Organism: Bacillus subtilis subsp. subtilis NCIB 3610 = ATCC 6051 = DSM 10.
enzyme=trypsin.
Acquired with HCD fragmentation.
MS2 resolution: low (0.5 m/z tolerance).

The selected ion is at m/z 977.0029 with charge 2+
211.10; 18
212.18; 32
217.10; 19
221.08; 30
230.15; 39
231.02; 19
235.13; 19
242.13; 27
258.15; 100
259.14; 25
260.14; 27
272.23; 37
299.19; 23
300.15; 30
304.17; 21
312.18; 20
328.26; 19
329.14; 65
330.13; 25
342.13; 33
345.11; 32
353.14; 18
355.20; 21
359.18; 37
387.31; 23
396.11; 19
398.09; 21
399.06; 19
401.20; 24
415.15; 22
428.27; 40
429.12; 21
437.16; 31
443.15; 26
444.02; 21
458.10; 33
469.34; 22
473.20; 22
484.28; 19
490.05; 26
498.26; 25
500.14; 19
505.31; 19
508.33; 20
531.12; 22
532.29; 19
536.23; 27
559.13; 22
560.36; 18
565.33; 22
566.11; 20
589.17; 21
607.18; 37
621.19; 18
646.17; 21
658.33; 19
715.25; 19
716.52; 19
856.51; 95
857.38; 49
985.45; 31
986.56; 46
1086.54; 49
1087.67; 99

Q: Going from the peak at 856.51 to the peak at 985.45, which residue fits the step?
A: Observed 128.94, residue mass 129.04, matched to glutamate (E).

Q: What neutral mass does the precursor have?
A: Take the m/z, subtract 1.00728, multiply what remains by 2, and you get 1951.991 Da.

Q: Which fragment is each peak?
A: 272.23 is y(2) +PR, 359.18 is y(3) +S, 856.51 is y(8), 985.45 is y(9) +E, 1086.54 is y(10) +T, 221.08 is b(2) +GY, 437.16 is b(4) +TD, 536.23 is b(5) +V, 607.18 is b(6) +A, 342.13 is y(3)-NH3, 304.17 is b(3)-H2O, 589.17 is b(6)-H2O, 857.38 is y(8) 13C

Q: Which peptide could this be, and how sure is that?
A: GYTDVALFTEPISSISPR
Estimated probability: 0.99
Other candidates: none found